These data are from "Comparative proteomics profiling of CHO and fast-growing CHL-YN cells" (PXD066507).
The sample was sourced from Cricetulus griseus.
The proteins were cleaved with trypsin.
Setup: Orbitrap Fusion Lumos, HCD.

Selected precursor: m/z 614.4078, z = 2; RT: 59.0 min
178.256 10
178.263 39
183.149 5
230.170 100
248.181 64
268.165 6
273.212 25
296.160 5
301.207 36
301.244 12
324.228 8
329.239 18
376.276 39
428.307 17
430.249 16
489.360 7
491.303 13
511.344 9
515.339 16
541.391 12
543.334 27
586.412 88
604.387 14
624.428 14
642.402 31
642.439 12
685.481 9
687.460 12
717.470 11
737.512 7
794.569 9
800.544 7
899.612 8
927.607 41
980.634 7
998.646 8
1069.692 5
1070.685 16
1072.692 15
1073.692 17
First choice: [TMT6plex]-APLLLK[TMT6plex]D - probable, 85%
PTMs: a TMT 6/10/11-plex tag on the N-terminus and a TMT 6/10/11-plex tag on K6
Calculated mass: 1226.8004 Da
Matched intensity: 35%
Cleavages seen: 4 of 6
Precursor neutral mass: 1226.801 Da
Identified fragments:
intact tag: 230.17
a1+: 273.21
b1+: 301.21
internal PLL: 324.23
y2+: 491.30
b3+: 511.34
y3+: 604.39
b4+: 624.43
y4+: 717.47
b5+: 737.51
internal PLLLK[TMT6plex]: 794.57
y6+: 927.61